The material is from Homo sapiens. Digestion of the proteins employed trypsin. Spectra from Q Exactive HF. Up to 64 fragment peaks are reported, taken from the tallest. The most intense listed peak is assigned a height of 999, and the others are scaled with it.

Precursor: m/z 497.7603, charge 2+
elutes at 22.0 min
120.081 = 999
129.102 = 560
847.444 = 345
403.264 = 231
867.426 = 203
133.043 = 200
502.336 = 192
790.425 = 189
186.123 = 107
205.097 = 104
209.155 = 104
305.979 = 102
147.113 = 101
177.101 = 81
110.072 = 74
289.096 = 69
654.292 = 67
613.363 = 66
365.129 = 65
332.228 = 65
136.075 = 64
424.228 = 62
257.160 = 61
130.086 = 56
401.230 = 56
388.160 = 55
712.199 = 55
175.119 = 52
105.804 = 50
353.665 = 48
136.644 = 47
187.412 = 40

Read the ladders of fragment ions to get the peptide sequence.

Since the precursor at m/z 497.7603 has charge 2+, its neutral mass is 993.506 Da.

The y series goes from the C-terminus, and its starting value is water plus a proton (19.018):
y1 147.113: +128.095 = K
y3 332.228: +185.115 = maybe G + K; order not shown
y4 403.264: +71.036 = A
y5 502.336: +99.072 = V
y7 790.425: +288.089 = maybe C(+57.02) + Q; order not shown
y8 847.444: +57.019 = G
Delta (MH+ - last y): 147.07 = F

b series, N-terminal end first, starting from the mass of a proton (1.007):
b2 205.097: +204.090 = maybe F + G; order not shown
b3 365.129: +160.032 = C(+57.02)

b 365.129 plus y 502.336 differs from the neutral mass plus two protons by 128.06 = Q

Result: FGC[Carbamidomethyl]QVA[gap 185.115]K, incomplete where a mass is shown.

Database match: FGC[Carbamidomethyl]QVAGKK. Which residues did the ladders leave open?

- GK: calculated 185.116, observed 185.115
Total: 993.507 Da calculated, 993.506 Da from the precursor.

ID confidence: 0.99
Labelled peaks:
y1: 147.113
y3: 332.228
y4: 403.264
y5: 502.336
y7: 790.425
y8: 847.444
y8 2+: 424.228
b2: 205.097
b3: 365.129
y1-H2O: 129.102
y1-NH3: 130.086
y6-NH3: 613.363
a2: 177.101
internal GK: 186.123
internal AGK: 257.160
internal C[Carbamidomethyl]Q: 289.096
Imm-F: 120.081
Imm-C(cam): 133.043